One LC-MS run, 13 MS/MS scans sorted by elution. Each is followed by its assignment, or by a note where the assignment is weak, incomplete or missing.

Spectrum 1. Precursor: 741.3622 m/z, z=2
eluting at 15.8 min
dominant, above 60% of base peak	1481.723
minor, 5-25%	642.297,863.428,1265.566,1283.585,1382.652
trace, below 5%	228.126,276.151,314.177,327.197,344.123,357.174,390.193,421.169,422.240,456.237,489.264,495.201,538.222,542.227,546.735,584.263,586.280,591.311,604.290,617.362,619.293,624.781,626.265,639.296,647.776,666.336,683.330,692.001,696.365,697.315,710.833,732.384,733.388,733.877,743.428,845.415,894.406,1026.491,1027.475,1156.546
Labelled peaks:
- y2, 276.151
- b3, 327.197
- int(VQE), 357.174
- y3, 390.193
- int(QEY), 421.169
- b4, 456.237
- y4, 489.264
- a5, 591.311
- y5, 617.362
- b5, 619.293
- y10++, 642.297
- y11-NH3++, 683.330
- y6, 732.384
- y7-H2O, 845.415
- y7, 863.428
- y8, 1026.491
- y10-H2O, 1265.566
- y10, 1283.585
- y11, 1382.652
- p, 1481.723
Proposed sequence: VVQEYMDKVNEK
Estimated confidence: 99%
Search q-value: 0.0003

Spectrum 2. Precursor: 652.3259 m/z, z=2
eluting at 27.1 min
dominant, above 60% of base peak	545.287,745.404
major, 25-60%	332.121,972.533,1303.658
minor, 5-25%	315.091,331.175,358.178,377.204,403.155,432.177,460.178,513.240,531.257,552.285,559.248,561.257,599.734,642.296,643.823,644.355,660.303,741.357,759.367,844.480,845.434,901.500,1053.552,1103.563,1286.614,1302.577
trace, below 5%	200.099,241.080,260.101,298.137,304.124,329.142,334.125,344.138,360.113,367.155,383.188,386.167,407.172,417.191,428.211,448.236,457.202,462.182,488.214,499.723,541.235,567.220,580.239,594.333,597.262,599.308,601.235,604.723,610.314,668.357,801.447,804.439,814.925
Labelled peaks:
- int(PAE), 298.137
- a3, 304.124
- b3, 332.121
- y3, 377.204
- b4, 403.155
- y4, 448.236
- b5, 460.178
- a6, 531.257
- b6-H2O, 541.235
- y5, 545.287
- y11++, 552.285
- b6, 559.248
- b7-H2O, 642.296
- p-NH3++, 643.823
- y6, 644.355
- b7, 660.303
- b8-H2O, 741.357
- y7, 745.404
- b8, 759.367
- y8, 844.480
- y9, 901.500
- y10, 972.533
- y11, 1103.563
Proposed sequence: AEMAGVTVPAETK
Estimated confidence: 99%
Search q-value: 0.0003

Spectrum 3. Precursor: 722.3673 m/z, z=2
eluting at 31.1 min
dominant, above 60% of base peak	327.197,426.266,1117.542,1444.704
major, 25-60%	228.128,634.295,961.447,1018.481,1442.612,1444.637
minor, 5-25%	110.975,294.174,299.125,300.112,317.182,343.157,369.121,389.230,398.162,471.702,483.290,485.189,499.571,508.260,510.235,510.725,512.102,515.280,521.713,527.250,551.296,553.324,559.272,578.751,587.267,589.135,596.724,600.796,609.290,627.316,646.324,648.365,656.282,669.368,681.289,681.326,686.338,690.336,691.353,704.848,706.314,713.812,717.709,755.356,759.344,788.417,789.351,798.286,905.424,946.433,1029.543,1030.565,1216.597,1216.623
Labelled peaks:
- b3, 327.197
- b4, 426.266
- b5, 483.290
- y12++, 559.272
- y6, 634.295
- y10, 961.447
- y11, 1018.481
- y12, 1117.542
- y13, 1216.623
Proposed sequence: [+57.0215]-VAVVGGGNVAMDAAR
Estimated confidence: 40%

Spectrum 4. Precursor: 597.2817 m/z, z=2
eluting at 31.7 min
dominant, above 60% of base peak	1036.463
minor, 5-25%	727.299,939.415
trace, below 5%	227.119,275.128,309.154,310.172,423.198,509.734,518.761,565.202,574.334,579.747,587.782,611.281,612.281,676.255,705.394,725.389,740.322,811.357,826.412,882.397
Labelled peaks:
- y2, 310.172
- y9-H2O++, 509.734
- p-H2O++, 587.782
- y4, 611.281
- y4 13C, 612.281
- y5, 740.322
- y6, 811.357
- y7, 882.397
- y8, 939.415
- y9, 1036.463
Proposed sequence: GVPGAAEWDYK picked at isotope +1
Estimated confidence: 99%
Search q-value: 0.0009

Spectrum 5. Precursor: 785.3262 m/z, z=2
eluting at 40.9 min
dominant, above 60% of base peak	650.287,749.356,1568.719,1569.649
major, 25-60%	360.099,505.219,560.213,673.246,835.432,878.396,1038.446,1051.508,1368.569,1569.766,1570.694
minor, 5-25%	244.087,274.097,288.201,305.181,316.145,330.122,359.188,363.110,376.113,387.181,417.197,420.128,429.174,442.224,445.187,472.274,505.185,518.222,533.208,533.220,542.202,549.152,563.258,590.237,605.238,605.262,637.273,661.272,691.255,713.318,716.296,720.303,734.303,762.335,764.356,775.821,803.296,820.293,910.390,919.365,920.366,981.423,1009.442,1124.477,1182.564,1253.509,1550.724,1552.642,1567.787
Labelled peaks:
- y2, 288.201
- b3, 316.145
- int(DED), 360.099
- int(EDM), 376.113
- a4, 417.197
- b4, 445.187
- y8++, 505.219
- b5-H2O, 542.202
- b5, 560.213
- y4, 563.258
- y5, 650.287
- b6-H2O, 673.246
- b6, 691.255
- y6, 749.356
- p-H2O++, 775.821
- b7, 820.293
- y7, 878.396
- b8, 919.365
- b8 13C, 920.366
- y8, 1009.442
- y9, 1124.477
- y10, 1253.509
Proposed sequence: SLDEDMEVSC[+57.0215]DLR picked at isotope +1
Estimated confidence: 99%
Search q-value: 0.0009

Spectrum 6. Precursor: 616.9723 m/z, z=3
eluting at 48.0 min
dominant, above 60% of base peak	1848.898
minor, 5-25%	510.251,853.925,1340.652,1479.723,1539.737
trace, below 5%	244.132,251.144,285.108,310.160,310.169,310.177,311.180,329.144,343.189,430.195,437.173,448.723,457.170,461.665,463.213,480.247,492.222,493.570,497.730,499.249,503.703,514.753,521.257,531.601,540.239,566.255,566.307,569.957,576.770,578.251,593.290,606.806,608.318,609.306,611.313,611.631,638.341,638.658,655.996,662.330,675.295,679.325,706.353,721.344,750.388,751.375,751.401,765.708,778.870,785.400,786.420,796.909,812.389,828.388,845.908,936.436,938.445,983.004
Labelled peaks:
- y2, 310.177
- y7-NH3++, 448.723
- y4, 510.251
- y8++, 514.753
- y15+++, 593.290
- y10++, 606.806
- y5, 638.341
- y11-H2O++, 662.330
- b7, 750.388
- y6, 785.400
- y14++, 853.925
- b9, 936.436
- b14, 1539.737
- p, 1848.898
Proposed sequence: AADLHELADQFKAEYK
Estimated confidence: 90%
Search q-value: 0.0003

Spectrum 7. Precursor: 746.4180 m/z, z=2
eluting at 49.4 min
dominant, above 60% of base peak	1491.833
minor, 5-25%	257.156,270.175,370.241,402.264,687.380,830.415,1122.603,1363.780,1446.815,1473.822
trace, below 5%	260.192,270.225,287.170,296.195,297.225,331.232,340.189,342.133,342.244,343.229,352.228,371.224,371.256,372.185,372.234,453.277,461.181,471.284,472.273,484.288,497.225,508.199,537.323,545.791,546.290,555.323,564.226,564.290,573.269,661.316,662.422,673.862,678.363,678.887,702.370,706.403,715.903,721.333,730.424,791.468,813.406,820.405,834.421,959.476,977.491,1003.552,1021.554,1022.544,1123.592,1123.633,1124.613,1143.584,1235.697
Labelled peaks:
- b2, 257.156
- y2, 260.192
- y3, 331.232
- a3, 342.244
- b3-H2O, 352.228
- b3, 370.241
- y4, 402.264
- b4-H2O, 453.277
- b4, 471.284
- b9++, 545.791
- b5-NH3, 555.323
- y6, 662.422
- y7, 791.468
- b7-NH3, 813.406
- b7, 830.415
- b8-H2O, 959.476
- b8, 977.491
- y9-H2O, 1003.552
- y9, 1021.554
- y10, 1122.603
- b10-H2O, 1143.584
- y11, 1235.697
- y12, 1363.780
- p, 1491.833
Proposed sequence: [+57.0215]-AKLTTEEFIAAIK
Estimated confidence: 85%
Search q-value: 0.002

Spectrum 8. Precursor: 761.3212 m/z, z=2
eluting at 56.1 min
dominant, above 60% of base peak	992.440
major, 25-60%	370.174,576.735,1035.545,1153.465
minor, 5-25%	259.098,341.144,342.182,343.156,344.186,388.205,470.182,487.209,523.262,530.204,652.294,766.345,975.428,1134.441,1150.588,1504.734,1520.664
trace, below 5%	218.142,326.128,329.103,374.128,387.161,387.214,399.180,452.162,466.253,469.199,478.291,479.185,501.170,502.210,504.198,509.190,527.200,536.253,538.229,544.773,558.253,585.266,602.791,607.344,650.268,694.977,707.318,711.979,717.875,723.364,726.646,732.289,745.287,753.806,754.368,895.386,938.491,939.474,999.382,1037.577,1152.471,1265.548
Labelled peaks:
- int(PEN), 341.144
- a3, 342.182
- b3, 370.174
- int(PENE), 470.182
- int(C[+57.0215]PEN), 501.170
- a4, 502.210
- y5, 523.262
- b4, 530.204
- y10++, 576.735
- y6, 652.294
- y7, 766.345
- y8, 895.386
- y9-NH3, 975.428
- y9, 992.440
- b8, 999.382
- y10-H2O, 1134.441
- y10, 1152.471
- y11, 1265.548
Proposed sequence: C[+39.9949]LLC[+57.0215]PENEGYAGR
Estimated confidence: 75%

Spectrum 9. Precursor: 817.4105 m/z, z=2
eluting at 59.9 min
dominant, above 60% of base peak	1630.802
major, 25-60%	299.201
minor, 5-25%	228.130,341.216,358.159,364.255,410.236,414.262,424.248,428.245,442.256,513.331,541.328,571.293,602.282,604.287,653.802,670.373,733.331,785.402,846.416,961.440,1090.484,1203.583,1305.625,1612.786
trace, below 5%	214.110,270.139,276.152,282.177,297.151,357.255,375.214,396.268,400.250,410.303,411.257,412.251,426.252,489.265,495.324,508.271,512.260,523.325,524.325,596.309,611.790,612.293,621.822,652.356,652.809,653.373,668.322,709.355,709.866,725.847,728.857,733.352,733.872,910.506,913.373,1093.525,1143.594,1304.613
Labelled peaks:
- y2, 276.152
- int(LED), 358.159
- y3, 375.214
- a5, 400.250
- b5-H2O, 410.236
- b5, 428.245
- y4, 489.265
- b6-H2O, 523.325
- b6-H2O 13C, 524.325
- b6, 541.328
- y10++, 602.282
- y5, 604.287
- b7-H2O, 652.356
- y11++, 652.809
- b7, 670.373
- y12++, 709.355
- y13-H2O++, 728.857
- y6, 733.331
- b8, 785.402
- y7, 846.416
- y8, 961.440
- y9, 1090.484
- y10, 1203.583
- y11, 1304.613
- y11 13C, 1305.625
- p, 1630.802
Proposed sequence: VGGITLEDIEDNVEK picked at isotope +3
Estimated confidence: 99%
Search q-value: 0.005

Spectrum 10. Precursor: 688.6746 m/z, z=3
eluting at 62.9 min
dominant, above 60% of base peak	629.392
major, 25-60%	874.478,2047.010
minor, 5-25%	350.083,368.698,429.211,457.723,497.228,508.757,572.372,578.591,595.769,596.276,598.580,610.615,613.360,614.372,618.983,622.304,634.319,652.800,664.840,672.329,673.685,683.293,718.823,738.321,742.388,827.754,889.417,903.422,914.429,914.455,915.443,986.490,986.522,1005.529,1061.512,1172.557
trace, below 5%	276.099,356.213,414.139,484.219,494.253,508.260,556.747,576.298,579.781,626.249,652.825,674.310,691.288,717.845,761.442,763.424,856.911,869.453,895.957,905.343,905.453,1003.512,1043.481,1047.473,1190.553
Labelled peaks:
- int(IEL), 356.213
- b7++, 429.211
- b8++, 457.723
- y5, 572.372
- b10++, 595.769
- b10++ 13C, 596.276
- b5, 613.360
- y6, 629.392
- b11++, 652.800
- y12-H2O++, 652.825
- b13-NH3++, 738.321
- b6, 742.388
- y8, 874.478
- b8, 914.455
- y9-NH3, 986.490
- y9, 1003.512
- b9-H2O, 1043.481
- b9, 1061.512
- b10-H2O, 1172.557
- b10, 1190.553
Proposed sequence: KEIELEDGFENMGAQIIK
Estimated confidence: 50%
Other possibilities: KEIELEDGFENMGAQLIK (prob. 50%)
These differ only by I and L, which have the same mass.

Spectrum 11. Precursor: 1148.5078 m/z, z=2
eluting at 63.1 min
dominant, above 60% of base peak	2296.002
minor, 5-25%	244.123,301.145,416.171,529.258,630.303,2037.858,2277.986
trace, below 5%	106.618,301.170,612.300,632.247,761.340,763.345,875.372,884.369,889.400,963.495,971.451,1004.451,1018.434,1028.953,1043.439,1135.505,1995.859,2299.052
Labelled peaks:
- y2, 244.123
- y3, 301.145
- y4, 416.171
- y5, 529.258
- y6-H2O, 612.300
- y6, 630.303
- b6-H2O, 632.247
- y7, 761.340
- b7, 763.345
- b16-H2O++, 875.372
- b16++, 884.369
- y8, 889.400
- b9, 971.451
- y9, 1004.451
- b19-NH3++, 1018.434
- y10-H2O, 1043.439
- b18, 1995.859
Proposed sequence: SGIMC[+57.0215]TIHAYTGDQMTLDGPQ
Estimated confidence: 90%
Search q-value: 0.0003

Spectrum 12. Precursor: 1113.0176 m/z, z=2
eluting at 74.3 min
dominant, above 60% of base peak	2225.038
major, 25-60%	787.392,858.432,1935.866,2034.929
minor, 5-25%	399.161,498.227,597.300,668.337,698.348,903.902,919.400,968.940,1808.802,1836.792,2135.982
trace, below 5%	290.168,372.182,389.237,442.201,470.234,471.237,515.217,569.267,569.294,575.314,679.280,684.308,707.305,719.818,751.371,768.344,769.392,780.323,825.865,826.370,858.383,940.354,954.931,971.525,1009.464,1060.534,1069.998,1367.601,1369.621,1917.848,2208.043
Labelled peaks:
- y3, 290.168
- y4, 389.237
- y5, 575.314
- int(PDWVV), 597.300
- b6, 679.280
- b13++, 684.308
- int(PDWVVT), 698.348
- b14++, 719.818
- b15++, 768.344
- y7-H2O, 769.392
- b7, 780.323
- y7, 787.392
- b16++, 825.865
- b16++ 13C, 826.370
- y8, 858.432
- b8, 940.354
- y9, 971.525
- b13, 1367.601
- a17, 1808.802
- b17, 1836.792
- b18-H2O, 1917.848
- b18, 1935.866
- b19, 2034.929
- b20, 2135.982
Proposed sequence: SGSFYHTC[+57.0215]GGSLIAPDWVVTA
Estimated confidence: 99%
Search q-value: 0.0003

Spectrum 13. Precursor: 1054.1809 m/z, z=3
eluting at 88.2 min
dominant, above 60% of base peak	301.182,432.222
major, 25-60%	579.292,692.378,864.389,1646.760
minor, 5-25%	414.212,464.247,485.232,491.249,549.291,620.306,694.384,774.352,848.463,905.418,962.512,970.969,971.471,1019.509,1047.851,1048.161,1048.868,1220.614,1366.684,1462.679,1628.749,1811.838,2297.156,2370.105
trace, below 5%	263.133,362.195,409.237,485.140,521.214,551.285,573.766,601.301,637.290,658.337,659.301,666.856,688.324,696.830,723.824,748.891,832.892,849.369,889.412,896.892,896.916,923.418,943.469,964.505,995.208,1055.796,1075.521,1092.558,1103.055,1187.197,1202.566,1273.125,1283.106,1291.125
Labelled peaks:
- b2, 263.133
- y3, 301.182
- y4-H2O, 414.212
- y4, 432.222
- int(LQEN), 485.232
- b4, 491.249
- y5, 579.292
- b6-H2O, 601.301
- y12-NH3++, 658.337
- y12++, 666.856
- y6, 692.378
- y8, 848.463
- b8, 864.389
- y9, 962.512
- p-H2O+++, 1047.851
- p-NH3+++, 1048.161
- y11-NH3, 1202.566
- b14, 1462.679
- b16-H2O, 1646.760
Proposed sequence: YVVEGANMPTTLDATTYLQENGVLFMPGK picked at isotope +1
Estimated confidence: 85%
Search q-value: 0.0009

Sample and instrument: Cleavage enzyme: trypsin.